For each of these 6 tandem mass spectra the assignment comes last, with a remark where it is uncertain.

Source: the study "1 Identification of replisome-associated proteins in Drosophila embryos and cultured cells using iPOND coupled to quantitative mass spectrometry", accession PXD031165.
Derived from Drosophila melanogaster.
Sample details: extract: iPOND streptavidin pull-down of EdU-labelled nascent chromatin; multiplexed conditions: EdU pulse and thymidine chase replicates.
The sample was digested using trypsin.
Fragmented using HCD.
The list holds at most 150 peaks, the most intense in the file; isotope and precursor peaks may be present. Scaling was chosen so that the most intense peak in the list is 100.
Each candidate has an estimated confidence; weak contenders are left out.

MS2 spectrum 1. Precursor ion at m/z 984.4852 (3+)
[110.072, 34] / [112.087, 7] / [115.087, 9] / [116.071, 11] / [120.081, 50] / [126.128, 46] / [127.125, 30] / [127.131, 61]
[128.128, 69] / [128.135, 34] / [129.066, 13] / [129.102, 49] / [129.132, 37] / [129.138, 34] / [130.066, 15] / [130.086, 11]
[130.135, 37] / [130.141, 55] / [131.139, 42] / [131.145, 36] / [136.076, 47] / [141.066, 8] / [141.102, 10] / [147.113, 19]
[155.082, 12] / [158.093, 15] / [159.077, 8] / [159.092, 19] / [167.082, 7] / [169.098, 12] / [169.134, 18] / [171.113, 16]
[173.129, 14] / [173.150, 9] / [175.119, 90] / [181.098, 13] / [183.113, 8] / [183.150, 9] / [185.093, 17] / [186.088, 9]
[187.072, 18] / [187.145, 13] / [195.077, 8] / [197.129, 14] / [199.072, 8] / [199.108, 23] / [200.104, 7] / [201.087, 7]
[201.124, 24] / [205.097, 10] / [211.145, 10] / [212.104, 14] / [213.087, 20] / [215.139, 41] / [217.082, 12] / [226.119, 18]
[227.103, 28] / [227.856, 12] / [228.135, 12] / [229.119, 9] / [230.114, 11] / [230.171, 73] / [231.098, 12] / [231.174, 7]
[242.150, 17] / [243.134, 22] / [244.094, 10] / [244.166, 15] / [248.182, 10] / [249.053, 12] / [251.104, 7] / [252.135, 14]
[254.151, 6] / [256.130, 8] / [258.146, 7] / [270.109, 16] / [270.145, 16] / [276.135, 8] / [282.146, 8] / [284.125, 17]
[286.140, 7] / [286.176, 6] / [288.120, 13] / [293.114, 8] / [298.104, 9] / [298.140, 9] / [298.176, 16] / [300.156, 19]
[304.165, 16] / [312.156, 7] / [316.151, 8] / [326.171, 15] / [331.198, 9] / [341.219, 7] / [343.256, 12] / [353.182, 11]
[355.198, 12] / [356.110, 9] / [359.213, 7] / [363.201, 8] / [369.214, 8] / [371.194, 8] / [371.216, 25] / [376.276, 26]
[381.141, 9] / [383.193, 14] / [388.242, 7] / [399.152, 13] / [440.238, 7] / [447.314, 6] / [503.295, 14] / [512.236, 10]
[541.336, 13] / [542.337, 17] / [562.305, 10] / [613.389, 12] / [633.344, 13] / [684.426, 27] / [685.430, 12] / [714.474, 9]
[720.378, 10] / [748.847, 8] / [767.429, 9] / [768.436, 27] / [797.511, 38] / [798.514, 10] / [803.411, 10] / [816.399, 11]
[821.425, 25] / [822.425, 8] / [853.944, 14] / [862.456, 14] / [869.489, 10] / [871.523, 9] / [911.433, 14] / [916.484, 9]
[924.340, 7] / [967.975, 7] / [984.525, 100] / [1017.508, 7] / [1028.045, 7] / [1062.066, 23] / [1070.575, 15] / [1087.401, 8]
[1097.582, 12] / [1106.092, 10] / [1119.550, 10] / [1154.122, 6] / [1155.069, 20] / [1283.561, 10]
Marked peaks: y1 175.119, tag ion 230.171, reporter ion 128.128, reporter ion 127.131, reporter ion 130.141, immonium Y 136.076, reporter ion 126.128, reporter ion 131.139, b6 797.511, reporter ion 129.132, reporter ion 130.135, reporter ion 131.145, reporter ion 128.135, reporter ion 129.138, reporter ion 127.125, b5 684.426, y2 304.165, y1-NH3 158.093, y4-H2O^2 288.120, b1 343.256, b5 isotope 685.430, b4 613.389, b6 isotope 798.514, y8 1087.401, immonium R-NH3 112.087, tag ion isotope 231.174, y7 924.340
Match: [+229.1629]-LAQAALPEGVSLQVQEYTDDC[+57.0215]EER at M+1
P(correct): 45%

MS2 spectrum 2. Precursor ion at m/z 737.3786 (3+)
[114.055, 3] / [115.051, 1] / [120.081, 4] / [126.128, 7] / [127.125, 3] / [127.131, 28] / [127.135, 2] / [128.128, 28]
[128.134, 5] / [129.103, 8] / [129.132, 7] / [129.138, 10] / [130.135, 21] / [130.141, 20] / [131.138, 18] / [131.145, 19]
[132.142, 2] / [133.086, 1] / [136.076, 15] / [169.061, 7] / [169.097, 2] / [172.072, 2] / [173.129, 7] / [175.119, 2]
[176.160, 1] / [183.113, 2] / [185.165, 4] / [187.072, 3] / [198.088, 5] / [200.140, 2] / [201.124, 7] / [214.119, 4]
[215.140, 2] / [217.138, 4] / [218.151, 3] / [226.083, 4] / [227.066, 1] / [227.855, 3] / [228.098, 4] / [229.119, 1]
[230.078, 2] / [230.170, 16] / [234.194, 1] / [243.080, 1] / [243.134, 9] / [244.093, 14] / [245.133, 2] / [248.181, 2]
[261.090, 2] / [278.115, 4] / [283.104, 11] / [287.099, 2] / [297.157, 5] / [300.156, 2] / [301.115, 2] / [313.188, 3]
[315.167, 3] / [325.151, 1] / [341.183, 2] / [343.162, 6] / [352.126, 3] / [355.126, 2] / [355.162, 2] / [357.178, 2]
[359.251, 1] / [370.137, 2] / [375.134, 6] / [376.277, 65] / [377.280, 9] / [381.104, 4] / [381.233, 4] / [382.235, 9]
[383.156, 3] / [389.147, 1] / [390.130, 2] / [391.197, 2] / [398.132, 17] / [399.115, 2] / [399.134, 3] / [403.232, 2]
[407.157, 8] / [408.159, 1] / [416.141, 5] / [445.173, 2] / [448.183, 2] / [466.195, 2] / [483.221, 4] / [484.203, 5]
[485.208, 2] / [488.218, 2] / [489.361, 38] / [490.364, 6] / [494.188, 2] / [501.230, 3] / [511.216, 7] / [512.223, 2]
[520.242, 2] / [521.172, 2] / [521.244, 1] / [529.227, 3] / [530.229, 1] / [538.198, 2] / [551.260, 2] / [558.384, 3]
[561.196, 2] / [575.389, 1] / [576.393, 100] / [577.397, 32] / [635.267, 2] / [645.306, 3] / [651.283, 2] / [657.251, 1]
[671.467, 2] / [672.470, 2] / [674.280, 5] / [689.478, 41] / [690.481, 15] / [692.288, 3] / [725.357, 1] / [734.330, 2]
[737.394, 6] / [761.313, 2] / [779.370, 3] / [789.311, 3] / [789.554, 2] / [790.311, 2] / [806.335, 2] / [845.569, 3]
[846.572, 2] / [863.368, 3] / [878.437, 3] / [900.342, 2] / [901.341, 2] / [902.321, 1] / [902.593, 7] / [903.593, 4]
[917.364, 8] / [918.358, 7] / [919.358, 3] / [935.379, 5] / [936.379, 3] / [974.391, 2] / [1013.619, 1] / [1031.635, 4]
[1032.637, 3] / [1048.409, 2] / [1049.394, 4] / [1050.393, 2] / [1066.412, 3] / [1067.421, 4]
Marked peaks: y3 576.393, y1 376.277, y4 689.478, y2 489.361, y3 isotope 577.397, reporter ion 128.128, reporter ion 127.131, reporter ion 130.135, reporter ion 130.141, reporter ion 131.145, reporter ion 131.138, b4-H2O 398.132, tag ion 230.170, y4 isotope 690.481, immonium Y 136.076, int. NE 244.093, b3-H2O 283.104, reporter ion 129.138, y1 isotope 377.280, int. IE 243.134, int. YNE 407.157, b8-H2O 917.364, b5-H2O 511.216, b2-H2O 169.061, int. IS 201.124, int. IS-CO 173.129, y7 902.593, reporter ion 129.132, reporter ion 126.128, y2 isotope 490.364, int. NDL 343.162, int. NEM 375.134, b4 416.141, reporter ion 128.134, b8 935.379, b6-H2O 674.280, int. YN 278.115, y8 1031.635, y7 isotope 903.593, int. NE-H2O 226.083, b9-NH3 1049.394, int. MI-CO 217.138, int. GGV 214.119, reporter ion 127.125, y3-H2O 558.384, b8 isotope 936.379, b2 187.072, y6 845.569, b7-NH3 789.311, b5 529.227, b9 1066.412, y8 isotope 1032.637, b4-H2O isotope 399.134, b6 692.288, a5 501.230, int. IE-CO 215.140, y6 isotope 846.572, y4-H2O 671.467, b9-NH3 isotope 1050.393, b7-NH3 isotope 790.311, int. EM 261.090, b3 301.115, b5-H2O isotope 512.223, b4-NH3 399.115, b7 806.335, int. GN 172.072, int. LYNE 520.242, int. MI 245.133, reporter ion isotope 132.142, int. YNEM 538.198, b9-H2O 1048.409, int. IEG 300.156, reporter ion 127.135, int. GND 287.099, int. LYN 391.197, int. IS-H2O 183.113, y4-H2O isotope 672.470, int. ND 230.078, int. IEGG 357.178, int. NEMI 488.218, int. YNE isotope 408.159, int. EM-H2O 243.080, int. YNE-H2O 389.147, int. GG 115.051, y1-NH3 359.251, y8-H2O 1013.619, b5 isotope 530.229, int. LYNE isotope 521.244, int. DL 229.119
Match: EGNDLYNEMIEGGVISLK[+229.1629]
P(correct): 99%
Theoretical neutral mass: 2209.1139 Da
Cleavages seen: 15 of 17
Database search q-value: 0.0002
Residues whose order the peaks leave open: E1-G2, G13-V14

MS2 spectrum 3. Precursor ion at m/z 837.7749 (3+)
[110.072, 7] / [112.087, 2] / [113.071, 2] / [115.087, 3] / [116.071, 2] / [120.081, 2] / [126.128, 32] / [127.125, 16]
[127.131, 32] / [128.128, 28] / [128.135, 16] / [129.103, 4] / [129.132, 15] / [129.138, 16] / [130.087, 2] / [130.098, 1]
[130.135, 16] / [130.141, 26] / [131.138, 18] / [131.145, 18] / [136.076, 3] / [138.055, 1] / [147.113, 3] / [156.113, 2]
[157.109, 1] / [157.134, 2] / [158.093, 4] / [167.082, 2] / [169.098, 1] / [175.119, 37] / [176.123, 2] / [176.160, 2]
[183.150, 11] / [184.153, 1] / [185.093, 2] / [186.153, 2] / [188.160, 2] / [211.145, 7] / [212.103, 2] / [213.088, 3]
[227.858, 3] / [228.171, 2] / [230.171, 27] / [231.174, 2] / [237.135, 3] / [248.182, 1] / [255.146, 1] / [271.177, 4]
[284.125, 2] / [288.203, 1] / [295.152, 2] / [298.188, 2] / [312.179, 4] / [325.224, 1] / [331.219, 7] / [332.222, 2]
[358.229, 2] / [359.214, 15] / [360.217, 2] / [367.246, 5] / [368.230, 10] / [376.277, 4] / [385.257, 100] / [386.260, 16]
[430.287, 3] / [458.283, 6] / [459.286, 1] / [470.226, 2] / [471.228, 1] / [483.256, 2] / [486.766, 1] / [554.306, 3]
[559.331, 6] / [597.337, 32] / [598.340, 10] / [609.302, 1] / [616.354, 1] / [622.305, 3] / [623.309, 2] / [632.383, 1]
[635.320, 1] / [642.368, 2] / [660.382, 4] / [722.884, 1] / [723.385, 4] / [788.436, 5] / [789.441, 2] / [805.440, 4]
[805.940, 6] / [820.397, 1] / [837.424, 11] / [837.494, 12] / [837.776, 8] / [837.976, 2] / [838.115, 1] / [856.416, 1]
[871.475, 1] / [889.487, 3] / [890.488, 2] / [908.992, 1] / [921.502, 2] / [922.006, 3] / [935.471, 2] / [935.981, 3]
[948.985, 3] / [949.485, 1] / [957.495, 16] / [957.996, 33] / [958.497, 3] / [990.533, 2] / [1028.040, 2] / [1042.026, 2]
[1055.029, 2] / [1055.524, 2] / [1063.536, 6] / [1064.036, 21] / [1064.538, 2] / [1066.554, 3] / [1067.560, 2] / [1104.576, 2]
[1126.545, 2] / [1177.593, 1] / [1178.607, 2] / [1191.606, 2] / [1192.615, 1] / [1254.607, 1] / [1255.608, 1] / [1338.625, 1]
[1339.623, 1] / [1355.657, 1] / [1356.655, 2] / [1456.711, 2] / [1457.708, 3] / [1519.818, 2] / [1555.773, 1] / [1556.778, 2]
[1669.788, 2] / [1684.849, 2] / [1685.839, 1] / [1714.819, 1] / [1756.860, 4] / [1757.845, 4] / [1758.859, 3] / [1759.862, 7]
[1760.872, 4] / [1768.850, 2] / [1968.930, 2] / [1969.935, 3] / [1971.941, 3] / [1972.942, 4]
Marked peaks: y3 385.257, y1 175.119, b16^2 isotope 957.996, reporter ion 127.131, y5 597.337, reporter ion 126.128, reporter ion 128.128, tag ion 230.171, reporter ion 130.141, b18^2 isotope 1064.036, reporter ion 131.138, reporter ion 131.145, reporter ion 128.135, y3 isotope 386.260, reporter ion 130.135, reporter ion 127.125, reporter ion 129.138, b16^2 957.495, b1 359.214, reporter ion 129.132, int. PI-CO 183.150, y5 isotope 598.340, y3-NH3 368.230, a1 331.219, int. PI 211.145, b2 458.283, b3 559.331, b18^2 1063.536, y3-H2O 367.246, b5 788.436, y2-NH3 271.177, y1-NH3 158.093, b4 660.382, b11^2 isotope 723.385, int. DP 213.088, a2 430.287, b16^2 2nd isotope 958.497, y10 1066.554, b16-NH3^2 948.985, b6 889.487, y10 isotope 1067.560, immonium R-NH3 112.087, b8 1104.576, b18^2 2nd isotope 1064.538, b5 isotope 789.441, b18-NH3^2 1055.029, tag ion isotope 231.174, b1 isotope 360.217, b7 990.533, int. SP 185.093, int. PIGSD 470.226, b9 1191.606, b4-H2O 642.368, y1 isotope 176.123, int. SP-H2O 167.082, b18-NH3^2 isotope 1055.524, y4-NH3 483.256, b6 isotope 890.488, a1 isotope 332.222, b11^2 722.884, y1-H2O 157.109, a4 632.383, y8 856.416, b2 isotope 459.286, b6-H2O 871.475, b9 isotope 1192.615, int. PI-CO isotope 184.153, y2 288.203, b16-NH3^2 isotope 949.485
Match: [+229.1629]-EVTTQTTNSPRPIGSDPDPLR at M+1
P(correct): 99%
Theoretical neutral mass: 2509.2975 Da
Cleavages seen: 15 of 20
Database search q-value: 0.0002
Source protein: Proteasome inhibitor PI31 subunit (PI31, Q9V637)
Location: 160-180
Taxon: Drosophila melanogaster
Residues whose order the peaks leave open: P10-R11, P12-I13, G14-D16, P17-D18

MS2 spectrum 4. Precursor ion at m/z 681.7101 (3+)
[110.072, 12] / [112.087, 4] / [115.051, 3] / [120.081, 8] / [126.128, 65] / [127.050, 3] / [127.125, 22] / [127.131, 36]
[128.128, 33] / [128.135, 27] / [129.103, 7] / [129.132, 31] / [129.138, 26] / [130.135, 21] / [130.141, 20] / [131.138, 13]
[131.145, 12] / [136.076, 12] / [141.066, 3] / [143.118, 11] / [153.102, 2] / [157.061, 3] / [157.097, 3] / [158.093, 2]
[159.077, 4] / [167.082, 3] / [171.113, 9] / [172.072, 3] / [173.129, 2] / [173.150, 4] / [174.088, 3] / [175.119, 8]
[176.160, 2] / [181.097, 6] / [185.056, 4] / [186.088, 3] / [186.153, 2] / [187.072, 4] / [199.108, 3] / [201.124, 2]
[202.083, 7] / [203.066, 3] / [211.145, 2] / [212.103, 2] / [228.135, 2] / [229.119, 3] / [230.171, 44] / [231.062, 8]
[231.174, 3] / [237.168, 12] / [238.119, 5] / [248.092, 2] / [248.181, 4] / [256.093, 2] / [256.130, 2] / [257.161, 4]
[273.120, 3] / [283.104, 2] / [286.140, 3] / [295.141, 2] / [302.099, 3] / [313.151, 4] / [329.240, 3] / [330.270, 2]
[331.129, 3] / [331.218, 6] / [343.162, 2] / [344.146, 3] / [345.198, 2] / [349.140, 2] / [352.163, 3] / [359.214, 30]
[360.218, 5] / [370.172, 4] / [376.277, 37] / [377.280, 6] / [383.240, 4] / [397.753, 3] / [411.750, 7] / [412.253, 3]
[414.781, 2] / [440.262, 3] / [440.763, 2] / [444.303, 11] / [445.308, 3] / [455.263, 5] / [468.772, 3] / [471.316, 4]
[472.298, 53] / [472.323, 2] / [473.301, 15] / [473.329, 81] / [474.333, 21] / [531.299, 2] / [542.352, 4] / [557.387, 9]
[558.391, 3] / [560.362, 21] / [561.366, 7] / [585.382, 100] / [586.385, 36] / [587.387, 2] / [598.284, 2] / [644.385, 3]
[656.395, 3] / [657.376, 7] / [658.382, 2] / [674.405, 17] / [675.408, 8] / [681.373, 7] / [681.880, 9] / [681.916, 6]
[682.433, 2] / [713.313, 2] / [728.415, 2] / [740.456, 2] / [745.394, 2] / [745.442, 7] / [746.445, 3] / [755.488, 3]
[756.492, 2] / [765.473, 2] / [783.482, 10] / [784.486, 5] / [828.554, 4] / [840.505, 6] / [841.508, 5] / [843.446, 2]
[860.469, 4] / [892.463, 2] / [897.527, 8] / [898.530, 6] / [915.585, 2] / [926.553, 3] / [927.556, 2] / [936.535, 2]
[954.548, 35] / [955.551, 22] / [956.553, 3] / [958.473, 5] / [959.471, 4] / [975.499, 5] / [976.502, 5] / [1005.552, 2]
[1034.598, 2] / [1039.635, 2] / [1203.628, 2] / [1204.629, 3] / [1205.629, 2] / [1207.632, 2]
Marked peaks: b3 585.382, y2 473.329, reporter ion 126.128, b2 472.298, tag ion 230.171, y1 376.277, reporter ion 127.131, b3 isotope 586.385, b8 954.548, reporter ion 128.128, reporter ion 129.132, b1 359.214, reporter ion 128.135, reporter ion 129.138, reporter ion 127.125, b8 isotope 955.551, reporter ion 130.135, y2 isotope 474.333, y3 560.362, reporter ion 130.141, y4 674.405, b2 isotope 473.301, reporter ion 131.138, y2^2 237.168, reporter ion 131.145, int. GI-CO 143.118, a2 444.303, b5 783.482, a3 557.387, int. GI 171.113, b7 897.527, int. DD 231.062, y4 isotope 675.408, y5 745.442, y4-NH3 657.376, int. NS 202.083, y3 isotope 561.366, b6 840.505, a1 331.218, y1 isotope 377.280, b7 isotope 898.530, int. PT-H2O 181.097, b5 isotope 784.486, y7 975.499, y7 isotope 976.502, y7-NH3 958.473, b6 isotope 841.508, b1 isotope 360.218, int. PTG-H2O 238.119, y3-H2O 542.352, int. ANSP 370.172, y6 860.469, int. TG 159.077, int. DA 187.072, int. PTGG 313.151, y7-NH3 isotope 959.471, int. PT 199.108, int. DD-CO 203.066, int. GID 286.140, int. ID 229.119, a8 926.553, tag ion isotope 231.174, int. AN 186.088, int. IDD 344.146, a2 isotope 445.308, y5 isotope 746.445, int. TG-H2O 141.066, a3 isotope 558.391, int. GG 115.051, int. DDA 302.099, int. GGG 172.072, y4-H2O 656.395, int. NS-CO 174.088, b8 2nd isotope 956.553, a5 755.488, int. ANS 273.120, int. PTG 256.130, b5-H2O 765.473, a8 isotope 927.556, int. GGI 228.135, y4-NH3 isotope 658.382, b8-H2O 936.535, int. GGID 343.162, y6-NH3 843.446, y5-NH3 728.415, int. LP 211.145, int. AN-CO 158.093, a5 isotope 756.492, int. ID-CO 201.124, b3 2nd isotope 587.387
Match: [+229.1629]-EILPTGGGIDDANSPK[+229.1629] at M+1
P(correct): 99%
Theoretical neutral mass: 2041.1097 Da
Cleavages seen: 14 of 15
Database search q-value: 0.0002
Residues whose order the peaks leave open: P4-T5

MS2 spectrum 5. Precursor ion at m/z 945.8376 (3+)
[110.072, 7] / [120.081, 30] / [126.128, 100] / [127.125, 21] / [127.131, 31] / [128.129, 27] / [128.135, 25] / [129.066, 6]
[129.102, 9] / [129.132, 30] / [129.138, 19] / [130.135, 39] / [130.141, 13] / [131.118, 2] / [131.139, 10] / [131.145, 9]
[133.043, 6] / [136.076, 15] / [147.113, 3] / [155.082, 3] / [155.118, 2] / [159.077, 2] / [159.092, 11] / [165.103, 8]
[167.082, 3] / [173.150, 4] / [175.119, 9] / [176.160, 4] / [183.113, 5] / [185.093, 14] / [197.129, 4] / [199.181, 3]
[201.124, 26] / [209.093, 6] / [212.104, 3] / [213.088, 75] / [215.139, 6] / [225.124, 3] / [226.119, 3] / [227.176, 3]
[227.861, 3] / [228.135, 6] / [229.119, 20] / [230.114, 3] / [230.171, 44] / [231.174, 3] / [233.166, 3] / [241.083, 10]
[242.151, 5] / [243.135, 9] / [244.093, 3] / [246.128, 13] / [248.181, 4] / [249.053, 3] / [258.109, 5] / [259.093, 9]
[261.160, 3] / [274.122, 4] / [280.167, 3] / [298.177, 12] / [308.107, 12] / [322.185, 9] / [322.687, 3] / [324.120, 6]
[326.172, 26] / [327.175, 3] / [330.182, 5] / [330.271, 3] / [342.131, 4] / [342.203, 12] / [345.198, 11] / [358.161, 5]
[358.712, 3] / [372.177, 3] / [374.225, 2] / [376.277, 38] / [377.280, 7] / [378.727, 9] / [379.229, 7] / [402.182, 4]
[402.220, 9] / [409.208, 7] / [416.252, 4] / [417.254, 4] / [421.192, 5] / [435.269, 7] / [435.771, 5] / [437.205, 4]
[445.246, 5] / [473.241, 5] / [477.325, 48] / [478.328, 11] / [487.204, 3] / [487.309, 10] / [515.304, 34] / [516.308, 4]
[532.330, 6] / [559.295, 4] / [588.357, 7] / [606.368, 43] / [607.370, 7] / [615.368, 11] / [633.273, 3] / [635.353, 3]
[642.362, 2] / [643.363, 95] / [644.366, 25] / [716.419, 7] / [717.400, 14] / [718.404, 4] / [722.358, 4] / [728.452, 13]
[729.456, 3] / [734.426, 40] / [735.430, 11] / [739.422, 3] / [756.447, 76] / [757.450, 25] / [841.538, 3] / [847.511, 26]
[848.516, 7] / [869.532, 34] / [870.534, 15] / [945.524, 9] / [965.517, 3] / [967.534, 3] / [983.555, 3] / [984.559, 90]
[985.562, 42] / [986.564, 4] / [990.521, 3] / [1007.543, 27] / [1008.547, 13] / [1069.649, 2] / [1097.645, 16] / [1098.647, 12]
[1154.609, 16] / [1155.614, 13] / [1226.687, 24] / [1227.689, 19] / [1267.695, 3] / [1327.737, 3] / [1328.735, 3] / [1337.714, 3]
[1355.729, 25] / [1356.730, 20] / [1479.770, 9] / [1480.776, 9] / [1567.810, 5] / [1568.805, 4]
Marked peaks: reporter ion 126.128, b4 643.363, b7 984.559, b5 756.447, int. PD 213.088, y2 477.325, tag ion 230.171, y3 606.368, b7 isotope 985.562, y4 734.426, reporter ion 130.135, y1 376.277, b3 515.304, b6 869.532, reporter ion 127.131, reporter ion 129.132, immonium F 120.081, y6 1007.543, reporter ion 128.129, int. ID-CO 201.124, int. PDI 326.172, y5 847.511, b5 isotope 757.450, b10 1355.729, b4 isotope 644.366, reporter ion 128.135, b9 1226.687, reporter ion 127.125, int. ID 229.119, b10 isotope 1356.730, b9 isotope 1227.689, reporter ion 129.138, y7 1154.609, b8 1097.645, b6 isotope 870.534, y4-NH3 717.400, int. PD-CO 185.093, y6 isotope 1008.547, int. C[+57.0215]L-CO 246.128, y7 isotope 1155.614, reporter ion 130.141, a5 728.452, int. LID 342.203, b8 isotope 1098.647, int. FC[+57.0215] 308.107, y4 isotope 735.430, b1 345.198, a4 615.368, y2 isotope 478.328, a3 487.309, reporter ion 131.139, int. EE-H2O 241.083, y10 isotope 1480.776, reporter ion 131.145, b2 402.220, y10 1479.770, int. LE 243.135, int. EE 259.093, y4-H2O 716.419, y5 isotope 848.516, y3 isotope 607.370, y3-H2O 588.357, y1 isotope 377.280, immonium C(cam) 133.043, int. LE-CO 215.139, int. EPD-H2O 324.120, int. DLE 358.161, int. QE 258.109, b12 1567.810, int. LQ 242.151, int. PDIF 473.241, int. IFC[+57.0215] 421.192, int. EPD 342.131, int. C[+57.0215]L 274.122, b12 isotope 1568.805, b3 isotope 516.308, y4-NH3 isotope 718.404, b7 2nd isotope 986.564, int. C[+57.0215]LQ 402.182, b7-NH3 967.534, int. IF 261.160, a6 841.538, y8 1267.695, b5-NH3 739.422, tag ion isotope 231.174, int. PDIFC[+57.0215] 633.273, a5 isotope 729.456, a10 1327.737, int. LEE 372.177, y6-NH3 990.521, a10 isotope 1328.735, int. PDI isotope 327.175, int. IF-CO 233.166, int. DLEE 487.204, int. LI 227.176, int. LI-CO 199.181, b10-H2O 1337.714, y4-H2O^2 358.712, int. LE-H2O 225.124, int. QE-CO 230.114, a2 374.225, a8 1069.649
Match: [+229.1629]-DGLQLIDLEEPDIFC[+57.0215]LQETK[+229.1629] at M+1
P(correct): 99%
Theoretical neutral mass: 2833.4825 Da
Cleavages seen: 18 of 19
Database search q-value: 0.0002
Source protein: Recombination repair protein 1 (Rrp1, P27864)
Location: 444-463
Taxon: Drosophila melanogaster
Residues whose order the peaks leave open: P11-D12

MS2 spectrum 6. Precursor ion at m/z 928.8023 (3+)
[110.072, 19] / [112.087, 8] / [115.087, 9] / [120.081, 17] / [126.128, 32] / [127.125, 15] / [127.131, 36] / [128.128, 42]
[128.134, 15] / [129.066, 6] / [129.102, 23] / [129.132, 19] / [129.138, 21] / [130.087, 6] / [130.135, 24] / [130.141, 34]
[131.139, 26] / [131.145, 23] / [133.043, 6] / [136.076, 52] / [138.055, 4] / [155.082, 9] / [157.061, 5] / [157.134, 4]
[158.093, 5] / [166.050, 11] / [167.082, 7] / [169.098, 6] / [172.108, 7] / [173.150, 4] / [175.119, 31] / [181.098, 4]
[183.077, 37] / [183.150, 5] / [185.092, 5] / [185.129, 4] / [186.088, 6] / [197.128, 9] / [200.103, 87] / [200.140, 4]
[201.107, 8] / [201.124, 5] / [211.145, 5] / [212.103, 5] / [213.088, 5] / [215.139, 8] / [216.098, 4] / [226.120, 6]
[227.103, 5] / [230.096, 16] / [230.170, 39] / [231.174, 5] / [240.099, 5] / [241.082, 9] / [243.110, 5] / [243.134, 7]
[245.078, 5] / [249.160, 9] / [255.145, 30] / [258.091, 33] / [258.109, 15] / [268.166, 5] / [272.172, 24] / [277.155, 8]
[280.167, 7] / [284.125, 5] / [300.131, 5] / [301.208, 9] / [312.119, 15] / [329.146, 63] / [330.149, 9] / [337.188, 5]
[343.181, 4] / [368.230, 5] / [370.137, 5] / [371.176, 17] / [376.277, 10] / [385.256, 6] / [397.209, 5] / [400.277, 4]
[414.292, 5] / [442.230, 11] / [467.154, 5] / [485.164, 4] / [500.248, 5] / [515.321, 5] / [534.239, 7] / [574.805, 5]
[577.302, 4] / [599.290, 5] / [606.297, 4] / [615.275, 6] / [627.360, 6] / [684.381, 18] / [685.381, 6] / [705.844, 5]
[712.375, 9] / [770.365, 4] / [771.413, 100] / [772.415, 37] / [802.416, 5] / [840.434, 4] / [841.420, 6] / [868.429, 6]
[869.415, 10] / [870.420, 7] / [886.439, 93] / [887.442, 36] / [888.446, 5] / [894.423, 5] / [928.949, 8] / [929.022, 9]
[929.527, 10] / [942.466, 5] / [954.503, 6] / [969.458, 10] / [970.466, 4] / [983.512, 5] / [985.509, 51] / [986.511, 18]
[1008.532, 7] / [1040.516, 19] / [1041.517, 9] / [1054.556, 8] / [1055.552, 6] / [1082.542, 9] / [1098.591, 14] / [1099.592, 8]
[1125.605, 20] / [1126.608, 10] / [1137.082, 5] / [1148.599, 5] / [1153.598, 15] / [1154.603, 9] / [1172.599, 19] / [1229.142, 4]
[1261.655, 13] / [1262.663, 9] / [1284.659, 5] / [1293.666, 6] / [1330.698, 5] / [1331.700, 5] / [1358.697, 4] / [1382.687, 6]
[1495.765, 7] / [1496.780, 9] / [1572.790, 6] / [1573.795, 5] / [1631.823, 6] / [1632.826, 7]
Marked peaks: y8 771.413, y9 886.439, b2 200.103, b3 329.146, immonium Y 136.076, y10 985.509, reporter ion 128.128, b2-NH3 183.077, y8 isotope 772.415, reporter ion 127.131, y9 isotope 887.442, reporter ion 130.141, int. PC[+57.0215] 258.091, reporter ion 126.128, y1 175.119, y2-NH3 255.145, reporter ion 131.139, y2 272.172, reporter ion 130.135, reporter ion 131.145, reporter ion 129.138, a10 1125.605, b9 1040.516, reporter ion 129.132, y10 isotope 986.511, y7 684.381, int. LPC[+57.0215] 371.176, int. PC[+57.0215]-CO 230.096, reporter ion 128.134, int. QE 258.109, b10 1153.598, b3-NH3 312.119, reporter ion 127.125, y11 1098.591, y12 1261.655, b4 442.230, a10 isotope 1126.608, y9-NH3 869.415, b10 isotope 1154.603, b9 isotope 1041.517, y12 isotope 1262.663, b3 isotope 330.149, int. EI-CO 215.139, y11 isotope 1099.592, y5-NH3^2 277.155, immonium R-NH3 112.087, b2 isotope 201.107, a2 172.108, int. EI 243.134, y9-NH3 isotope 870.420, int. PC[+57.0215]IY 534.239, y15 isotope 1632.826, y3 385.256, y6 627.360, int. GA 129.066, y7 isotope 685.381, y15 1631.823, y9-H2O 868.429, immonium C(cam) 133.043, int. AN 186.088, int. GGAN 300.131, y1-NH3 158.093, int. QE-H2O 240.099, b12^2 705.844, int. LP 211.145, int. GAN 243.110, y9 2nd isotope 888.446, int. LP-CO 183.150, y23-NH3^2 1284.659, y3-NH3 368.230, b7 770.365, b10^2 577.302, int. IA-CO 157.134, int. IA 185.129
Match: AQEIAQENRLPC[+57.0215]IYLVDSGGANLPR
P(correct): 90%
Theoretical neutral mass: 2783.4025 Da
Cleavages seen: 17 of 24
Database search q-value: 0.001
Source protein: Probable methylcrotonoyl-CoA carboxylase beta chain, mitochondrial (Mccc2, Q9V9A7)
Location: 155-179
Taxon: Drosophila melanogaster
Residues whose order the peaks leave open: A1-Q2, A5-E7, N8-R9, P11-C12, G20-N22